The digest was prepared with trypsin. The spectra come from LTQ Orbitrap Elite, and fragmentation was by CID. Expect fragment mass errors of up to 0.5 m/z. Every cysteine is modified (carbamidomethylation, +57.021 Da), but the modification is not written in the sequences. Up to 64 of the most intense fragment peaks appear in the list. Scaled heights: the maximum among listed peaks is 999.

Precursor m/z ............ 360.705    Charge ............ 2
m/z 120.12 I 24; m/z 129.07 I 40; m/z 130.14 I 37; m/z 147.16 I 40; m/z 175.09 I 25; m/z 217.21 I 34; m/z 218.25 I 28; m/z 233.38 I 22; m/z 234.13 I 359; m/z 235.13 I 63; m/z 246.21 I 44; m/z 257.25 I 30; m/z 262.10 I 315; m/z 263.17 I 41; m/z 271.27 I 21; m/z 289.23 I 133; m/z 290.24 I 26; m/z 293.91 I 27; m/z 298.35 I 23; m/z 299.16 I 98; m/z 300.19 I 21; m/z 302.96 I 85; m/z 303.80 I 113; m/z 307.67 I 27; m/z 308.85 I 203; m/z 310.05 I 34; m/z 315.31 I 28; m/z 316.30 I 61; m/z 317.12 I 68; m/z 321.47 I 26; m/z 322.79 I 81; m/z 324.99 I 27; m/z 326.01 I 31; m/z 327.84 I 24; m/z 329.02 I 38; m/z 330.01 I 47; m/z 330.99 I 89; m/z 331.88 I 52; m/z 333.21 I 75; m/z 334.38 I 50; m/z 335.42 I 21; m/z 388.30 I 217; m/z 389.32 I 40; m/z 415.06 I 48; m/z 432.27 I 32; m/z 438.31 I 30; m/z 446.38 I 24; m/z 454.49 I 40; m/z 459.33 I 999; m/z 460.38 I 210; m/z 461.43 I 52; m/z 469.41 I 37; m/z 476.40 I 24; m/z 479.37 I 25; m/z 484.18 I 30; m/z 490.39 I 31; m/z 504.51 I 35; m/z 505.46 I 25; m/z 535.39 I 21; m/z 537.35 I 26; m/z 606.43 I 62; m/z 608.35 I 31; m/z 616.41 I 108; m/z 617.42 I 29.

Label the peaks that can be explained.
459.33 y5; 234.13 a2; 262.10 b2; 388.30 y4; 460.38 y5 13C; 289.23 y3; 303.80 y6 2+; 333.21 b3; 606.43 y6; 147.16 y1; 389.32 y4 13C; 432.27 b4; 120.12 immonium F

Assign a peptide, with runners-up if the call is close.
NFAVAAK, 99%

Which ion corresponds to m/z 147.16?
Peak m/z 147.16 -> y1: the last residue (K), charge 1+.

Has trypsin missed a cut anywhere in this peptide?
No site was missed.